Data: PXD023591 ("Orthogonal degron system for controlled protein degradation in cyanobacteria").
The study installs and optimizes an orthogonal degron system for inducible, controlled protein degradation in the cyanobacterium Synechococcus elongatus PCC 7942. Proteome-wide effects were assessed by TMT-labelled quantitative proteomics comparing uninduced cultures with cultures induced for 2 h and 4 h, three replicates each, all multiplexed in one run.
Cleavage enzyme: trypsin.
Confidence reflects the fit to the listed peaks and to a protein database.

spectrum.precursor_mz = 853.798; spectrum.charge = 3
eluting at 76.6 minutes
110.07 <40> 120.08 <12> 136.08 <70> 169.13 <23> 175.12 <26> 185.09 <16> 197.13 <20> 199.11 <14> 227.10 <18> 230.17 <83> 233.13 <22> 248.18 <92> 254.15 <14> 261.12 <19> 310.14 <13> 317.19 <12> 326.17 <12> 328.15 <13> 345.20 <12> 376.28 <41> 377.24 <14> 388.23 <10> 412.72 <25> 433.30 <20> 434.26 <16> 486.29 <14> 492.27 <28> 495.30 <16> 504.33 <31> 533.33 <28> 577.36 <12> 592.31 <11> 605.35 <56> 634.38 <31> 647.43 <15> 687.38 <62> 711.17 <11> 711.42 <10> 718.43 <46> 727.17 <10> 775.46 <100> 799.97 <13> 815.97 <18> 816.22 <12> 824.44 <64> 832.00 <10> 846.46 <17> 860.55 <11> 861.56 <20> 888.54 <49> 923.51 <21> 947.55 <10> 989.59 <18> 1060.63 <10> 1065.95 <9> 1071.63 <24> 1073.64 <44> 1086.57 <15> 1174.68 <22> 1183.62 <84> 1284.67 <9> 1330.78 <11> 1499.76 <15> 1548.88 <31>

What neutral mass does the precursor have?
The value is 2558.372 Da, the product of (m/z − 1.00728) and 3.

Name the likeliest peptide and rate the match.
(tmt)-DFILGITAGGTTPYVHGALEAAR (near certain, 99%)

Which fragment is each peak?
175.12 y1 +R, 317.19 y3 +AA, 687.38 y7, 824.44 y8 +H, 412.72 y8++, 923.51 y9 +V, 1086.57 y10 +Y, 1183.62 y11 +P, 592.31 y11++, 1284.67 y12 +T, 1499.76 y15 +GGT, 345.20 b1 +(tmt)-D, 492.27 b2 +F, 605.35 b3 +I, 718.43 b4 +L, 775.46 b5 +G, 888.54 b6 +I, 989.59 b7 +T, 1060.63 b8 +A, 577.36 a3, 860.55 a6, 199.11 internal TP, 233.13 internal PY-CO, 261.12 internal PY, 110.07 imm H, 120.08 imm F, 136.08 imm Y, 230.17 whole tag

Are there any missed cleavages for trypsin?
None.